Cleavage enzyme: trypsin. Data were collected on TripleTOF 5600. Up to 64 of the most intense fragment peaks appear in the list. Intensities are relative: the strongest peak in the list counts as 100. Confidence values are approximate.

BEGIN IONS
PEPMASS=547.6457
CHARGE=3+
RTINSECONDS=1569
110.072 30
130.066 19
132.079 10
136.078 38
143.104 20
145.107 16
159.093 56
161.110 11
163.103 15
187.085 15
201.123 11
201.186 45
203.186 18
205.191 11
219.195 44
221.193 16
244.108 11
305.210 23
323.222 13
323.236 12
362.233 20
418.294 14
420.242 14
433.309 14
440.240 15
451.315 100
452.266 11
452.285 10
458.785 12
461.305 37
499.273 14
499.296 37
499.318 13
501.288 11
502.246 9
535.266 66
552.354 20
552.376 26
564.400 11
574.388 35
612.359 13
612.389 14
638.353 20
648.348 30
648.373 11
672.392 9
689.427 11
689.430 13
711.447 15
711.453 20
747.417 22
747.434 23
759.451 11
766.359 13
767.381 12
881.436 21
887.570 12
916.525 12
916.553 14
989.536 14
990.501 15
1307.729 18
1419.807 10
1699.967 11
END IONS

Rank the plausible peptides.
- [iTRAQ8plex]-DDLVWGVTK[iTRAQ8plex] | firm, 99%

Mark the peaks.
y1+ 451.315
y2+ 552.376
b1+ 420.242
b2+ 535.266
b3+ 648.348
b4+ 747.417
b6+ 990.501
y1-H2O+ 433.309
imm(W) 159.093
tag ion 305.210

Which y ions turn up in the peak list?
y1 and y2.

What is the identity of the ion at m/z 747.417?
You are looking at b4+ at m/z 747.417, which corresponds to the first 4 residues (DDLV), charge 1+.

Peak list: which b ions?
b1, b2, b3, b4 and b6.

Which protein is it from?
Enoyl reductase (ER) domain-containing protein (Ahy_A02g009977, A0A445EIY9), residues 436 to 444; it is shared, with other genes numbering 1.